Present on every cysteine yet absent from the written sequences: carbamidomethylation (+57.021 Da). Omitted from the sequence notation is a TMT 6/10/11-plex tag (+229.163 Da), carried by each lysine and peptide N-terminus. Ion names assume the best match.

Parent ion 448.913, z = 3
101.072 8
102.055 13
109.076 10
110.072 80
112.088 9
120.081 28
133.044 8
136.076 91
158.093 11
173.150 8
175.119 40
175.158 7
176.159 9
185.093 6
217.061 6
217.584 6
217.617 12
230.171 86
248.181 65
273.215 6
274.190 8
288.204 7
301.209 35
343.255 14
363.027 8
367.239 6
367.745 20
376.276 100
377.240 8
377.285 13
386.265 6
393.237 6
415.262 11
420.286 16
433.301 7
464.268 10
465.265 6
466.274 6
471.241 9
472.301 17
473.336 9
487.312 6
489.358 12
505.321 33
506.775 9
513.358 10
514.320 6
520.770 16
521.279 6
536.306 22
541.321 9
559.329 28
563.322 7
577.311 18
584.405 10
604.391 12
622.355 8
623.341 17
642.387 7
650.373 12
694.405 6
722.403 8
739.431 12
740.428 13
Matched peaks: {"376.276": "y1", "536.306": "y2", "623.341": "y3", "343.255": "b1", "472.301": "b2", "559.329": "b3", "722.403": "b4", "541.321": "b3-H2O", "102.055": "Imm-E", "133.044": "Imm-C(cam)", "136.076": "Imm-Y", "230.171": "intact tag"}
Top candidate: IESYSCK [almost certain, 99%]
Modifications: only the fixed ones; Chemical formula: C53[13C]8H99N11[15N]2O18S; Intensity explained: 37%; Backbone bonds with an ion: 6 of 6

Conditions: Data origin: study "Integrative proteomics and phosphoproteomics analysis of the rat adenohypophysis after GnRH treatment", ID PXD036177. Biological source: Rattus norvegicus. The sample: material: adenohypophysis; multiplexed conditions: negative control and GnRH (gonadorelin) treated. Cleaved with trypsin. Instrument and fragmentation method: Q Exactive HF, HCD.